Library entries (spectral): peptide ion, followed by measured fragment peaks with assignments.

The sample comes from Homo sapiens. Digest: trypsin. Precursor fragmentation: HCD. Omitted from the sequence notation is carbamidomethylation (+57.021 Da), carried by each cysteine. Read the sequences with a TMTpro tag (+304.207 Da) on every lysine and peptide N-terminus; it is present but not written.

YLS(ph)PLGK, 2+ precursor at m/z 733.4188
120.081 5
136.075 3 imm Y
159.091 4
167.081 3
175.086 3
175.119 5
195.076 2
227.842 8
230.170 11
233.180 5
280.165 2
305.214 16 intact tag
388.287 5
406.261 7
440.282 14 a1
451.318 10 y1
468.276 28 b1
508.340 19 y2
553.365 3 a2
581.360 11 b2
604.328 3
620.330 3
621.424 4 y3
650.381 36 b3-H3PO4
668.392 7
675.424 4
684.429 100 precursor-H3PO4(2+)
693.434 39
708.645 4
718.476 39 y4
724.412 2 precursor-H2O(2+)
747.434 3 b4-H3PO4
787.497 7 y5-H3PO4
797.481 2
804.412 2
805.506 3
815.490 3
832.524 3
860.518 5 b5-H3PO4
892.483 2
892.817 2
900.581 12 y6-H3PO4
907.460 2
917.538 3 b6-H3PO4
919.438 2
1007.595 2
1047.497 2
1048.499 2
1063.642 4
1135.678 2
1138.688 4
1205.722 3
1206.716 15
1207.714 17
1210.727 6
1211.728 11
1212.732 20
1224.727 3
1229.737 3
1230.743 4
1304.692 2
1305.689 3
1309.704 2
1310.707 3
Confidence in the match: 99%

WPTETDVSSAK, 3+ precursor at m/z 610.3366
120.080 3
147.076 4 int. SS-CO
159.076 2 int. SA
171.076 2
171.112 2 int. PT-CO
175.071 3 int. SS
181.097 7 int. PT-H2O
187.107 10 int. VS
195.076 5
199.108 4 int. PT
213.087 4 int. TE-H2O
217.081 8 int. TD
227.838 4
227.847 3
230.170 8
231.097 2 int. TE
233.180 3
280.679 8
284.123 3 int. DVS-H2O
302.134 3 int. DVS
305.213 14 intact tag
310.139 4 int. PTE-H2O
322.198 7
328.114 3 int. ETD-H2O
328.149 2 int. PTE
331.203 3
336.195 8
345.199 3
346.124 2 int. ETD
376.251 2
386.718 3
388.287 4
400.716 14
411.187 4
442.235 7
451.240 8
451.318 49 y1
460.244 3
463.297 26 a1
490.289 4
491.292 100 b1
499.748 3
508.753 7
513.309 2
522.355 33 y2
526.213 6
544.223 11 int. PTETD
586.386 3
588.345 2 b2
591.376 2 y3-H2O
645.365 2
660.399 7
671.382 18 b3-H2O
678.410 4 y4-H2O
689.392 23 b3
695.414 2
696.419 44 y4
790.441 3 a4
795.487 3 y5
800.423 3 b4-H2O
818.434 22 b4
919.480 5 b5
1016.497 2 b6-H2O
1034.508 45 b6
Confidence in the match: 99%

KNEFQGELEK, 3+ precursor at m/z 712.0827
120.080 13 imm F
136.075 10
175.119 21
175.156 7
227.840 28
230.170 60
232.176 9
233.180 27
305.213 40 intact tag
323.224 23
388.286 23
451.318 72 y1
476.806 9
490.803 25 b3(2+)
491.235 12
548.371 7
550.339 12
564.337 23 b4(2+)
580.361 37 y2
628.367 26 b5(2+)
648.443 8
656.877 8 b6(2+)
657.378 8 b6(2+) M+1
658.396 7
676.397 42
681.422 16
693.445 28 y3
694.409 17
703.908 12
706.409 23 precursor-NH3(3+)
718.367 8
721.398 32 b7(2+)
737.514 9 b1
777.941 17 b8(2+)
822.484 9 y4
825.373 20
842.462 12 b9(2+)
879.509 38 y5
915.514 8
952.034 12
978.542 13
980.602 9 b3
981.047 18
986.556 16
987.052 61
987.550 100
989.555 74 y6-H2O
1007.564 14 y6
1095.589 7
1154.637 13 y7
1255.727 7 b5
1262.648 7
1263.647 14
1266.656 8 y8-NH3
1397.723 10 y9
1441.793 8 b7
1748.938 7
1794.943 7
1805.969 7
1809.971 9
1811.954 20
1819.973 17
1821.979 17
1825.987 27
Confidence in the match: 99%

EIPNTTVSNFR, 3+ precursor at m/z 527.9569
120.080 17 imm F
136.075 3
157.097 2
158.092 8 y1-NH3
167.081 7
173.128 8 int. TV-CO
175.107 2
175.118 20 y1
184.108 3 int. PN-CO
185.092 5
190.097 3
195.076 3
199.108 3
201.123 2 int. TV
202.082 7 int. SN
212.103 15 int. PN
227.840 10
230.170 4
234.123 3
252.134 2
268.129 3
295.139 7 int. PNT-H2O
305.160 9 y2-NH3
305.213 11 intact tag
313.150 3 int. PNT
322.187 4 y2
325.150 2
349.150 2 int. SNF
351.166 3
378.176 2
388.287 3
402.176 2
406.260 18 a1
419.202 5 y3-NH3
421.240 2
433.254 3
434.255 100 b1
436.229 7 y3
451.318 9
501.334 3
505.330 3
506.234 7 y4-NH3
519.344 21 a2
522.356 3
523.260 57 y4
546.337 4
547.339 98 b2
594.305 2
605.302 2 y5-NH3
622.328 45 y5
679.351 2
720.418 2
723.375 29 y6
730.440 2 a4
749.355 2
758.435 11 b4
788.403 2
806.412 2 y7-H2O
824.423 15 y7
920.455 9 y8-H2O
921.440 7 y8-NH3
938.466 11 y8
1017.508 3 y9-H2O
1018.489 4 y9-NH3
Confidence in the match: 99%

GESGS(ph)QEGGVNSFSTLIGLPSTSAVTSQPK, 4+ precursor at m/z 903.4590
120.080 14 imm F
167.081 3 int. PS-H2O
171.076 5
175.119 3
185.091 4 int. PS
202.082 6 int. NS
227.842 11
230.170 4
235.107 3 int. SF
242.113 3
268.129 8 int. PST-H2O
274.689 8 y2(2+)
286.139 3 int. PST
305.213 5 intact tag
349.150 3 int. NSF
355.160 4
361.193 6
373.170 3 int. PSTS
388.287 4
416.212 3 int. VTSQ
416.709 5
426.197 6
444.208 7 int. PSTSA
451.318 13 y1
481.229 8
491.277 6 b2
509.740 6
529.244 3
529.737 5
538.251 14
543.275 9 int. PSTSAV
547.368 4
548.371 100 y2
573.788 4
578.310 4 b3
587.239 4
587.787 3
635.330 6 b4
636.774 5
644.807 5
658.419 4 y3-H2O
659.401 5 y3-NH3
676.429 5 y3
679.317 9
688.323 7
703.891 8 y11(2+)
704.351 5 b5-H3PO4
728.306 7
737.310 9
763.461 11 y4
801.836 4
832.410 12 b6-H3PO4
864.509 20 y5
961.452 10 b7-H3PO4
963.576 6 y6
1018.474 5 b8-H3PO4
1059.428 11 b7
1075.494 8 b9-H3PO4
1116.449 5 b8
1173.473 7 b9
1174.561 10 b10-H3PO4
1272.538 15 b10
1386.577 4 b11
1406.778 6 y11
Confidence in the match: 99%

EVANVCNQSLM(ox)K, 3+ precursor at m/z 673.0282
173.128 5
175.118 3
180.101 3
186.087 4 int. AN
226.082 4
227.838 5
227.846 4
230.059 4
230.170 9
232.176 3
233.180 4
243.108 7 int. NQ
258.054 5
267.681 6 y2-CH4SO(2+)
275.080 10 int. CN
295.103 4
299.680 4 y2(2+)
302.685 4
305.213 16 intact tag
312.130 4
323.224 7
332.234 4
359.706 5
386.112 4
388.286 11
403.138 4 int. CNQ
406.261 6 a1
409.240 6
434.255 37 b1
451.318 42 y1
455.132 3
461.304 3
491.276 4
505.329 6 a2
507.332 4
533.323 46 b2
534.355 36 y2-CH4SO
548.370 15
576.364 3 a3
598.354 32 y2
604.360 46 b3
610.305 5
624.386 18
633.392 3
640.727 3
645.309 3
647.439 14 y3-CH4SO
688.427 6
690.408 9 a4
700.400 3
711.436 15 y3
718.403 100 b4
734.470 19 y4-CH4SO
789.476 11 a5
798.469 19 y4
817.471 51 b5
845.502 3
862.531 3 y5-CH4SO
886.490 5
888.544 4
926.525 3 y5
949.499 3
977.501 14 b6
1091.543 6 b7
Confidence in the match: 99%